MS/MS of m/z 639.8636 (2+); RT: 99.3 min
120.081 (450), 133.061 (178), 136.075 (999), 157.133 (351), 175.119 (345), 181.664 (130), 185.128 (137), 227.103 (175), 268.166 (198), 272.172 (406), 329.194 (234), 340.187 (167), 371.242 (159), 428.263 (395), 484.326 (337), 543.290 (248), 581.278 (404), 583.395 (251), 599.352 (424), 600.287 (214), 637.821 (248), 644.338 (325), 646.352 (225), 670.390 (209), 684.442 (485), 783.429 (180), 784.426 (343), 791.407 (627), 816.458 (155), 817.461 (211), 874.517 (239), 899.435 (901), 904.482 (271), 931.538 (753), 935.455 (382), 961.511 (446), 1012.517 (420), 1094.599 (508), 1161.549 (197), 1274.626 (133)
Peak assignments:
136.075: imm Y
157.133: a2
175.119: y1
185.128: b2
272.172: y2
371.242: y3
484.326: y4
583.395: y5
684.442: y6
874.517: y7
931.538: y8
1094.599: y9
Leading candidate: ALYGW[Trp->Kynurenin]TVLVPR
Posterior probability: 90%
Modified residues: oxidation to kynurenine on W5
Elemental formula: C61H95N15O15
Precursor error: -0.4 ppm
Matched intensity: 37%
Bond coverage: 9 of 10
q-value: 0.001
Source protein: Probable uroporphyrin-III C-methyltransferase HemD (Uroporphyrinogen III methylase) (Urogen III methylase) (SUMT) (Urogen III methylase) (UROM) (hemD, Q6MX34)
Protein positions: 292-302
Taxon: Mycobacterium tuberculosis
Precursor neutral mass: 1277.713 Da
Order not shown by the fragments: A1-L2

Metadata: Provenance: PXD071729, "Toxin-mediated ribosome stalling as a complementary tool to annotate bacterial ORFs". Sampled organism(s): Mycobacterium tuberculosis H37Rv. The peptides come from proteins digested with trypsin. Instrument | Orbitrap Eclipse.